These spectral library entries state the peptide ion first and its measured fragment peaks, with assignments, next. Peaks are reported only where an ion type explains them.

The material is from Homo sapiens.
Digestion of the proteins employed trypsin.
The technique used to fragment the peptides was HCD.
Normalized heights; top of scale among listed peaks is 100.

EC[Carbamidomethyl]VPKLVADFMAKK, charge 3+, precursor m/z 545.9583
[102.055] 13 "a1+"
[104.053] 9 "Imm-M"
[120.081] 35 "Imm-F"
[129.102] 100 "y1-H2O+"
[130.086] 17 "y1-NH3+"
[147.113] 25 "y1+"
[200.140] 12 "int(AK)"
[226.155] 45 "int(PK)"
[272.070] 38 "b2-H2O+"
[275.208] 11 "y2+"
[290.081] 16 "b2+"
[312.680] 7 "y5++"
[334.137] 6 "int(ADF)"
[339.239] 14 "int(PKL)"
[346.244] 15 "y3+"
[371.138] 7 "b3-H2O+"
[405.711] 5 "y7++"
[438.307] 16 "int(VPKL)"
[465.180] 5 "int(ADFM)"
[477.284] 13 "y4+"
[509.344] 7 "int(PKLVA)"
[539.955] 5 "precursor-H2O+++"
[575.836] 9 "y10++"
[673.898] 7 "y12++"
[709.369] 18 "b6-H2O+"
[739.381] 16 "y6+"
[808.437] 5 "b7-H2O+"
[810.418] 33 "y7+"
[909.485] 16 "y8+"
[1022.572] 19 "y9+"
Confidence in the match: very strong

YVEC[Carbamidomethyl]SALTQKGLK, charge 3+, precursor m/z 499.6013
[101.072] 3 "Imm-Q"
[102.056] 15 "Imm-E"
[129.103] 36 "y1-H2O+"
[130.087] 22 "y1-NH3+"
[133.043] 6 "Imm-C(cam)"
[136.076] 100 "Imm-Y"
[147.113] 32 "y1+"
[201.124] 6 "int(VE-CO)"
[215.140] 6 "int(LT)"
[229.118] 5 "int(VE)"
[230.114] 3 "int(TQ)"
[235.145] 63 "a2+"
[263.140] 11 "b2+"
[272.071] 5 "int(EC[Carbamidomethyl]-H2O)"
[290.082] 7 "int(EC[Carbamidomethyl])"
[317.219] 6 "y3+"
[445.316] 5 "y4+"
[473.292] 4 "y9++"
[553.311] 15 "y10++"
[608.824] 27 "y11-H2O++"
[617.829] 24 "y11++"
[667.363] 7 "y12++"
[674.424] 17 "y6+"
[787.508] 11 "y7+"
[858.552] 6 "y8+"
[945.571] 11 "y9+"
Confidence in the match: very strong

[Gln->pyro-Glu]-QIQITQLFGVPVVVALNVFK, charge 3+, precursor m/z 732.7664
[101.071] 32 "Imm-Q"
[120.082] 57 "Imm-F"
[129.103] 22 "y1-H2O+"
[130.087] 18 "y1-NH3+"
[143.118] 7 "int(VA-CO)"
[147.113] 21 "y1+"
[171.113] 6 "int(VA)"
[197.129] 83 "y3++"
[215.140] 8 "int(IT)"
[225.123] 17 "b2+"
[230.115] 19 "int(TQ)"
[242.152] 7 "int(IQ)"
[294.182] 17 "y2+"
[296.197] 23 "int(VPV)"
[318.183] 5 "int(LFG)"
[325.187] 19 "a3+"
[343.199] 26 "int(QIT)"
[353.183] 100 "b3+"
[395.266] 9 "int(VPVV)"
[398.240] 9 "int(VALN)"
[466.265] 35 "b4+"
[507.291] 10 "y4+"
[543.340] 38 "y10++"
[543.841] 49 "y10++ isotope"
[549.301] 32 "b5-H2O+"
[567.316] 33 "b5+"
[579.391] 6 "int(PVVVAL)"
[620.375] 19 "y5+"
[691.410] 29 "y6+"
[695.369] 18 "b6+"
[790.482] 48 "y7+"
[808.455] 26 "b7+"
[889.555] 50 "y8+"
[988.621] 7 "y9+"
[1085.675] 86 "y10+"
Confidence in the match: very strong

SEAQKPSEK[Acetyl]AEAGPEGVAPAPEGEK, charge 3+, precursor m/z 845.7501
[129.103] 4 "y1-H2O+"
[143.119] 31 "Imm-K(ac)"
[147.114] 7 "y1+"
[187.071] 4 "int(EG)"
[189.087] 5 "a2+"
[199.107] 4 "int(PE-CO)"
[200.103] 4 "int(AQ)"
[201.087] 5 "int(EA)"
[217.082] 8 "b2+"
[227.103] 21 "int(PE)"
[284.125] 36 "int(GPE)"
[288.120] 5 "b3+"
[333.176] 5 "y3+"
[355.160] 5 "int(EAGP)"
[364.189] 5 "y7++"
[416.178] 7 "b4+"
[514.257] 6 "b9++"
[540.765] 5 "b10-H2O++"
[541.265] 8 "y5-H2O+"
[549.775] 6 "b10++"
[559.274] 53 "y5+"
[590.798] 57 "y12++"
[614.297] 20 "b11++"
[619.307] 6 "y13++"
[630.302] 5 "y6+"
[678.324] 6 "b13++"
[727.365] 100 "y7+"
[798.401] 88 "y8+"
[819.881] 8 "b16++"
[897.465] 14 "y9+"
[954.488] 37 "y10+"
[1027.490] 13 "b9+"
[1098.531] 5 "b10+"
[1180.595] 25 "y12+"
[1227.577] 14 "b11+"
[1237.618] 24 "y13+"
[1298.606] 19 "b12+"
[1308.629] 5 "y14+"
[1355.636] 19 "b13+"
Confidence in the match: very strong